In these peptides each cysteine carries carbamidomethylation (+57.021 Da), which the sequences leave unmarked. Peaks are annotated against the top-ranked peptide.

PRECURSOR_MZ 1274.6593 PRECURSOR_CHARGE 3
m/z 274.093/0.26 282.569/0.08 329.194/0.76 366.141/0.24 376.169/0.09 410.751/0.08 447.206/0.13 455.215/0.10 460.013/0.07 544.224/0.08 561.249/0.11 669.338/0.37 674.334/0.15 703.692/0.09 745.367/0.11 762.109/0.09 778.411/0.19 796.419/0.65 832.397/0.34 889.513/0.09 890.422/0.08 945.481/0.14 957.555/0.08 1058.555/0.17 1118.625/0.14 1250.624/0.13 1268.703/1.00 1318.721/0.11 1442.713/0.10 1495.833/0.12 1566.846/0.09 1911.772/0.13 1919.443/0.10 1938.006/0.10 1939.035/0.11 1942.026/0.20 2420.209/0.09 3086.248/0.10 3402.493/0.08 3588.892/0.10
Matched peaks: 329.194 [y3 +GPR], 669.338 [y6 +PQD], 832.397 [y7 +Y], 945.481 [y8 +L], 1058.555 [y9 +L], 1268.703 [y11 +PL], 1495.833 [y13 +NI], 1566.846 [y14 +A], 1942.026 [y17 +PFM], 796.419 [b7], 1250.624 [b11], 778.411 [b7-H2O], 376.169 [internal PFM], 447.206 [internal APFM], 455.215 [internal PELD], 561.249 [internal PFMAN], 674.334 [internal PFMANI]
Call: [-17.0265]-QLESNKIPELDMTEVVAPFMANIPLLLYPQDGPR (high)
Modified residues: cyclisation to pyroglutamate on the N-terminus | Calculated mass: 3820.9420 Da | Share of listed intensity explained: 65% | Bonds covered: 11 of 33 | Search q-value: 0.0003 | Source protein: Prosaposin (PSAP, P07602) | Taxon: Homo sapiens | Measured neutral mass: 3820.956 Da

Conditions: Origin (species): Homo sapiens. Recorded for this sample: strain: MDA-MB-231; material: conditioned medium (secretome); health: breast cancer; time: 48 h conditioning. The enzyme used for digestion was trypsin. MS instrument: Q Exactive HF.